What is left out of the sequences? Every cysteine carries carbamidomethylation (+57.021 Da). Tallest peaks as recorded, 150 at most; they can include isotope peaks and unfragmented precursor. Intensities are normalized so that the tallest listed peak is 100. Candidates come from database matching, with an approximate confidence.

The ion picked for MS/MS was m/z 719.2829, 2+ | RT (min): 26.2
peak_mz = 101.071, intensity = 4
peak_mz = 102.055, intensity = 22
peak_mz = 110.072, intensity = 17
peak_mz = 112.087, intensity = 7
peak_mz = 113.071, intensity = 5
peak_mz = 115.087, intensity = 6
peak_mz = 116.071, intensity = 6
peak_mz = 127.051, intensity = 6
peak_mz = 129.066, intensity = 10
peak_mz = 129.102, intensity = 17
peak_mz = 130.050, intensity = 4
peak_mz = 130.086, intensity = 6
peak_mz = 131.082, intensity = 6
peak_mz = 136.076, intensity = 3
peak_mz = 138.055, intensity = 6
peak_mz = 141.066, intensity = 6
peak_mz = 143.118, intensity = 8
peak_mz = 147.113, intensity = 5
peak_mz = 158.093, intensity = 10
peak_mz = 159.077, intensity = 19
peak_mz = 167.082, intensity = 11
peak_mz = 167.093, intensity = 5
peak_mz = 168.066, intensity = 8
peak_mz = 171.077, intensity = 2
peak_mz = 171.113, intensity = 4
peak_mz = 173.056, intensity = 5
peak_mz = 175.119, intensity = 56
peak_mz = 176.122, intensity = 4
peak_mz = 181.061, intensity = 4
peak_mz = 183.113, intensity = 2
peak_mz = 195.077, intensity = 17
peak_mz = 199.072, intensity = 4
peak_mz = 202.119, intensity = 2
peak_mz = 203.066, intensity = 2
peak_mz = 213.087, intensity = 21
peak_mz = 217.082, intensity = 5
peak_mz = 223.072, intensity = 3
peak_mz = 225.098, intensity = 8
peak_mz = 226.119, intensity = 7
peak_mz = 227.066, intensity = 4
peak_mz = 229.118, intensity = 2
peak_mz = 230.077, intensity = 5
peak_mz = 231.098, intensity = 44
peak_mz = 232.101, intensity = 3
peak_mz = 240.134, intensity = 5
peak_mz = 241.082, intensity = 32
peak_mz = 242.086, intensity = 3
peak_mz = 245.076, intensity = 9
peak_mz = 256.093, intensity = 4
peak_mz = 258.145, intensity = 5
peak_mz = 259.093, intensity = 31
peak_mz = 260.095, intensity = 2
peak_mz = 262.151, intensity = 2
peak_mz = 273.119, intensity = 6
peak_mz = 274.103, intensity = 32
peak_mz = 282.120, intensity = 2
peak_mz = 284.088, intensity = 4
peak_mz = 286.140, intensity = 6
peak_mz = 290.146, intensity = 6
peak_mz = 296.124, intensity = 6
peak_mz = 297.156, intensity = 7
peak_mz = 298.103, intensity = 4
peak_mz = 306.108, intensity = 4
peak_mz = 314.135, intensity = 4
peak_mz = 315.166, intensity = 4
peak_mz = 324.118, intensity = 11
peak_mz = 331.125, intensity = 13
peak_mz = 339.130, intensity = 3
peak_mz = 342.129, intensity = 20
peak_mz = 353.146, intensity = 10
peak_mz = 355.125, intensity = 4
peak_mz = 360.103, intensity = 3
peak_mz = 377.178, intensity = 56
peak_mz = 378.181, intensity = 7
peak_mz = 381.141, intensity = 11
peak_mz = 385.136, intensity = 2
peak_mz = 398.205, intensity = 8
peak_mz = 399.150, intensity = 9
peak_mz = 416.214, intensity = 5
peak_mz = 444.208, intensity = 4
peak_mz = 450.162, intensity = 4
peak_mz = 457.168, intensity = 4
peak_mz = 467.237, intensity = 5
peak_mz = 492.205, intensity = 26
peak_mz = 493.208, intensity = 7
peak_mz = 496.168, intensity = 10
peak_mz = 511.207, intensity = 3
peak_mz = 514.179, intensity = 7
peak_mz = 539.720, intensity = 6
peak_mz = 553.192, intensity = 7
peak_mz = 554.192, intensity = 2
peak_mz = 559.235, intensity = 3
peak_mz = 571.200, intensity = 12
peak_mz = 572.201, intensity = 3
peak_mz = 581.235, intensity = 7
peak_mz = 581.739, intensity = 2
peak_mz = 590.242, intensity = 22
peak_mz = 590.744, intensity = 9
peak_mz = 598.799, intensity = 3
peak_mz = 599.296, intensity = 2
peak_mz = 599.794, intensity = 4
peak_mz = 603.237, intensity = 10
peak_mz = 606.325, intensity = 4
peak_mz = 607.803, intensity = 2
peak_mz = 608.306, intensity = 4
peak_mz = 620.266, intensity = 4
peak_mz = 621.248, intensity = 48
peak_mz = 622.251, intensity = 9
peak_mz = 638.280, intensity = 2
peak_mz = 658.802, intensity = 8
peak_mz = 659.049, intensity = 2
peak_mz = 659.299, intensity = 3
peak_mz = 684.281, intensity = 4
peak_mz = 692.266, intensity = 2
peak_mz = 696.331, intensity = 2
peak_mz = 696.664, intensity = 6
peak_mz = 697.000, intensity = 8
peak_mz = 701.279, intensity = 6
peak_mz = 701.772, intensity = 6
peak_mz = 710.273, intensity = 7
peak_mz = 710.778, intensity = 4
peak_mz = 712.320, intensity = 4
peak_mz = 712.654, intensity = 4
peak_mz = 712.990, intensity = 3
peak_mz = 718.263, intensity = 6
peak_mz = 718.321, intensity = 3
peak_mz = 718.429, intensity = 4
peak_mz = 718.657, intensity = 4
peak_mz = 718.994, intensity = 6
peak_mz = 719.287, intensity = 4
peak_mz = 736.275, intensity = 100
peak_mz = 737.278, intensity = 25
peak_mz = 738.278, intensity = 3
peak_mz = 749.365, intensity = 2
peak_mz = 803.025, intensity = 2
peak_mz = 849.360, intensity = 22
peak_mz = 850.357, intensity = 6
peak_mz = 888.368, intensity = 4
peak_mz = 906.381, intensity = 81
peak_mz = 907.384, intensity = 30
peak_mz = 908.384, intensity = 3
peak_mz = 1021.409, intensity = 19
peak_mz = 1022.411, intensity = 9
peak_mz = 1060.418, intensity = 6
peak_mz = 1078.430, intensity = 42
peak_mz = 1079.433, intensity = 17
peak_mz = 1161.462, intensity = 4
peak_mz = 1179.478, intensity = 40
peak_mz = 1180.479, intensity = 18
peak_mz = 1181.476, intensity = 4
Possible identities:
1. EETGDGLDEDSDR (0.99)
Monoisotopic mass: 1436.5539 Da
Mass error: -1.9 ppm
Share of listed intensity explained: 71%
Backbone bonds with an ion: 11 of 12
Taxon: Homo sapiens
Observed mass: 1436.551 Da
Order taken from the database: none
Annotation: y6 (736.275), y8 (906.381), y3 (377.178), y1 (175.119), y5 (621.248), a2 (231.098), y10 (1078.430), y11 (1179.478), b2-18 (241.082), int TGD (274.103), b2 (259.093), y8 isotope (907.384), y4 (492.205), y6 isotope (737.278), y7 (849.360), y11^2+ (590.242), a1 (102.055), b3-18 (342.129), int TG (159.077), y9 (1021.409), y11 isotope (1180.479), y10 isotope (1079.433), int TGDG (331.125), b6-18 (571.200), y1-17 (158.093), y5-18 (603.237), b4-18 (399.150), y11^2+ isotope (590.744), int DE (245.076), y5 isotope (622.251), y9 isotope (1022.411), int GL-28 (143.118), b5-18 (514.179), y11-18^2+ (581.235), y4 isotope (493.208), immonium R-17 (112.087), y3 isotope (378.181), precursor-18^2+ (710.273), y2 (290.146), y10-18 (1060.418), y7 isotope (850.357), y10^2+ (539.720), int TG-28 (131.082), y2-17 (273.119), int DGL (286.140), int TG-18 (141.066), int GD (173.056), int GDG (230.077), int DE-28 (217.082), int TGD-18 (256.093), precursor^2+ (719.287), int DE-18 (227.066), int GL (171.113), y8-18 (888.368), precursor-18^2+ isotope (710.778), b7-18 (684.281), y11-18 (1161.462), y11 2nd isotope (1181.476), y1 isotope (176.122), y6 2nd isotope (738.278), int DED (360.103), b6-18 isotope (572.201), b2-18 isotope (242.086), y9^2+ (511.207), y8 2nd isotope (908.384), a2 isotope (232.101), int DS (203.066), int LD (229.118), b2 isotope (260.095), y11-18^2+ isotope (581.739)

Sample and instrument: Species: Homo sapiens. Experimental condition: material: plasma; extract: strong anion exchange eluate, 0.8 M NaCl, chondroitinase ABC; method: Q Exactive, HCD. Dissociation method: HCD.